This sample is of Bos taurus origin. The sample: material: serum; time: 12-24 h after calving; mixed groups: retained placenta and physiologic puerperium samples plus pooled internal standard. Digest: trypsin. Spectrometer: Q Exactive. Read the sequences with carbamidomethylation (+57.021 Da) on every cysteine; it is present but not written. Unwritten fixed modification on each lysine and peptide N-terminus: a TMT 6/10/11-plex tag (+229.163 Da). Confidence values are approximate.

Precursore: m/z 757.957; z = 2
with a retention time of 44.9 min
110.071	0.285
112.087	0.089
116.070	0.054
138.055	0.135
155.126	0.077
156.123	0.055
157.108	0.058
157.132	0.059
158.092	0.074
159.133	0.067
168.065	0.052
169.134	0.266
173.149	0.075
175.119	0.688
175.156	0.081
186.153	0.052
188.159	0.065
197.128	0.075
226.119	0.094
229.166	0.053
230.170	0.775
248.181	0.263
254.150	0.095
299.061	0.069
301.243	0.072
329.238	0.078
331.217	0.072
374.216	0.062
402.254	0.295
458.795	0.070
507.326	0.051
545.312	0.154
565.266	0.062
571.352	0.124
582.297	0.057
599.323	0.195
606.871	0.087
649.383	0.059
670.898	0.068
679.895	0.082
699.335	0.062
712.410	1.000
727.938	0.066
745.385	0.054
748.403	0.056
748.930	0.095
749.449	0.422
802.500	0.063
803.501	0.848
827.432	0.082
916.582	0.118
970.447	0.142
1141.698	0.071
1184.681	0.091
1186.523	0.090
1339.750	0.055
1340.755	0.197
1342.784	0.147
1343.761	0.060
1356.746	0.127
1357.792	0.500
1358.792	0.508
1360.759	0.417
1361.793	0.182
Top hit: TKDLPQAQR 0.99
Theoretical neutral mass: 1513.8982 Da
Bond coverage: 8 of 8
Protein: Hemopexin (HPX, Q3SZV7)
Observed mass: 1513.899 Da
Order not fixed by the main ion series: none
Assignments:
ion	m/z
R-17 immonium	112.09
y1-18	157.11
y1-17	158.09
y1	175.12
whole tag	230.17
b1	331.22
y3	374.22
b4^2	458.80
b5^2	507.33
b6^2	571.35
y5-17	582.30
y5	599.32
b7^2	606.87
b8^2	670.90
y6	712.41
precursor-17^2	749.45
b3	803.50
y7	827.43
b4	916.58
b6	1141.70
y8	1184.68